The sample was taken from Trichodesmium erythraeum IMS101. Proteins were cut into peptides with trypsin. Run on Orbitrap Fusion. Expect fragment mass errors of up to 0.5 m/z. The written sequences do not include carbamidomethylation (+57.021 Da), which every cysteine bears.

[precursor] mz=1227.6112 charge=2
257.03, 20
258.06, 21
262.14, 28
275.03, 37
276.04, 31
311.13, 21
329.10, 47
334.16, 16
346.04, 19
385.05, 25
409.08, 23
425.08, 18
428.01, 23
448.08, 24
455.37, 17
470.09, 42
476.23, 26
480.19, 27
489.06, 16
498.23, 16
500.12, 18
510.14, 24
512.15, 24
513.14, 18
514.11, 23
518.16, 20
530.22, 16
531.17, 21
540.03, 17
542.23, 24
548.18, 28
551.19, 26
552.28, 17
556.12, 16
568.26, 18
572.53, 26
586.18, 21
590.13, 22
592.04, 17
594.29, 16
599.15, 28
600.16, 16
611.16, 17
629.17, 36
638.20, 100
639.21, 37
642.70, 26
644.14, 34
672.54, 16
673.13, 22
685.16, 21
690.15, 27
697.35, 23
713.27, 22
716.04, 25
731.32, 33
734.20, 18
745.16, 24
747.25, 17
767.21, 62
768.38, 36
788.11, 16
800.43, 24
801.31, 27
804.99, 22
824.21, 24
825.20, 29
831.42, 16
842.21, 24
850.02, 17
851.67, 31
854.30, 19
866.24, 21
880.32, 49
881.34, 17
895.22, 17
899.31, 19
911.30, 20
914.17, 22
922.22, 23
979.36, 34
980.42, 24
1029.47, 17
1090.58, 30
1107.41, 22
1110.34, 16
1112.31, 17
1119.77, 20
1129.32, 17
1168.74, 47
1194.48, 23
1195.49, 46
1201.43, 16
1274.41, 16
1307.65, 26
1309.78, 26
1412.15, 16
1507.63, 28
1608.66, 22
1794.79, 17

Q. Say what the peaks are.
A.
y2	275.03
y4	551.19
y5	638.20
y6	767.21
y7	880.32
y8	979.36
y9	1107.41
y10	1194.48
y11	1307.65
y13	1507.63
y14	1608.66
y14²⁺	804.99
b3	329.10
b4	476.23
b5	590.13
y2-H2O	257.03
y2-NH3	258.06
b3-H2O	311.13
b6-NH3	644.14
b11-H2O	1129.32
a4	448.08
a7	747.25
y5 iso1	639.21
y6 iso1	768.38
y7 iso1	881.34
y8 iso1	980.42

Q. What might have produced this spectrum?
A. LSQFNANATAEISQVIESFEQK
Est. probability: 0.99

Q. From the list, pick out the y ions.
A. y2, y4, y5, y6, y7, y8, y9, y10, y11, y13 and y14.

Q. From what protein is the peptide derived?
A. Carboxyl-terminal-processing protease (Tery_1138, Q116S4), residues 222 to 243.

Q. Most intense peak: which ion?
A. You are looking at y5 at m/z 638.20, which corresponds to the last 5 residues (SFEQK), charge 1+.